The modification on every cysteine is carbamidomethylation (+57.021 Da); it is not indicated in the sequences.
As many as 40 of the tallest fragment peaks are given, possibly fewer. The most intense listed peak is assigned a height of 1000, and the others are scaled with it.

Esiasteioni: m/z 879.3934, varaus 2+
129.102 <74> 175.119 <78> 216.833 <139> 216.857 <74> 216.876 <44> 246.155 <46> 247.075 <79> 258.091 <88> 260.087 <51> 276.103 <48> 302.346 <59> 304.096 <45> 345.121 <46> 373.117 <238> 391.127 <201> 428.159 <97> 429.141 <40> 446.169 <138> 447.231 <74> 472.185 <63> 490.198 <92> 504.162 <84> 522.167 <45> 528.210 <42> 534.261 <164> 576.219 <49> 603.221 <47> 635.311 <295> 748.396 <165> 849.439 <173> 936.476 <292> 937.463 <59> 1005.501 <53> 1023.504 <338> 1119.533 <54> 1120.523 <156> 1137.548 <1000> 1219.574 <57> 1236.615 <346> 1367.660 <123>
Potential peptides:
* MDGSMVNSSTLTSSNAR (confidence 0.99)
Modifications: none
Calculated mass: 1756.7720 Da
Precursor mass error: +0.1 ppm
Cleavages seen: 14 of 16
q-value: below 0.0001
Precursor neutral mass: 1756.772 Da
Order taken from the database: M1-D2, S14-N15
Assigned peaks:
175.12 y1
246.16 y2
247.08 b2
260.09 int DGS
276.10 a3
304.10 b3
373.12 b4-18
391.13 b4
447.23 y4
504.16 b5-18
522.17 b5
534.26 y5
603.22 b6-18
635.31 y6
748.40 y7
849.44 y8
936.48 y9
1005.50 y10-18
1023.50 y10
1119.53 y11-18
1120.52 y11-17
1137.55 y11
1236.62 y12
1367.66 y13

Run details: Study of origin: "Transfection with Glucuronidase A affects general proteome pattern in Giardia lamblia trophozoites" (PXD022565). Origin (species): Giardia duodenalis assemblage B. Experimental condition: strain: WBC6; material: trophozoites; genotype: wild type (untransfected); medium: modified TYI-S-33. The protease used was trypsin. Acquisition: HCD on Q Exactive HF.